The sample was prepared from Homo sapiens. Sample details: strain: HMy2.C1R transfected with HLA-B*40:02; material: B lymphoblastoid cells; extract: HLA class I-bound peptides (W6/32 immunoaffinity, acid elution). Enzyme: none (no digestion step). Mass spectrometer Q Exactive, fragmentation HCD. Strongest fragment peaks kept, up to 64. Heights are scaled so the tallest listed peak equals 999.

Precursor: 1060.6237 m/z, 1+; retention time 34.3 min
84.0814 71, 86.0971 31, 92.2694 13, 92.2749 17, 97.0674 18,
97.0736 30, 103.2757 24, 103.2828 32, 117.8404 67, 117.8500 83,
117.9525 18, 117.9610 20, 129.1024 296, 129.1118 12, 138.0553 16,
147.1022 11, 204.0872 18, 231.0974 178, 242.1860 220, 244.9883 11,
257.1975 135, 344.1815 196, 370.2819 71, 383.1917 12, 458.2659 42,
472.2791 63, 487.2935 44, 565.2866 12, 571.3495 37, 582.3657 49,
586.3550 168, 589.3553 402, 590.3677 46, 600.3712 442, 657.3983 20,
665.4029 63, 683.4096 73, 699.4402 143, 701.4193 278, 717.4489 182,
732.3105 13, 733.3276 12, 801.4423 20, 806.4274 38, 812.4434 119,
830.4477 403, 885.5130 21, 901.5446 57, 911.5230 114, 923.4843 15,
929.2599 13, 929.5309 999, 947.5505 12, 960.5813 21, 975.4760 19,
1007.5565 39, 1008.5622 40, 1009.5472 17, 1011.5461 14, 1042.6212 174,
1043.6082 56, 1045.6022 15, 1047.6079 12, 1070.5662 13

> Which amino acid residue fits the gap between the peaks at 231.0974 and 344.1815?
Measured gap 113.0841 versus residue mass 113.0841: a match to leucine or isoleucine (L/I).

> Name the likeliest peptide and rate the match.
TEIKKTEVL [0.99]

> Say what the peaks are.
ion	m/z
imm. K-NH3	84.0814
imm. L/I	86.0971
b2	231.0974
internal IK	242.1860
internal KK	257.1975
b3	344.1815
internal IKK	370.2819
b4	472.2791
y5-H2O	571.3495
b5-H2O	582.3657
y5	589.3553
b5	600.3712
b6-H2O	683.4096
y6-H2O	699.4402
b6	701.4193
y6	717.4489
b7-H2O	812.4434
b8-H2O	911.5230
b8	929.5309
precursor-H2O	1042.6212

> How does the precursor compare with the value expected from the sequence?
By calculation the m/z is 1060.6249, which means an error of -1.1 ppm.

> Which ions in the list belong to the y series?
y5 and y6.

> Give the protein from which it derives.
RuvB-like 1 (RUVBL1, Q9Y265), residues 104 to 112.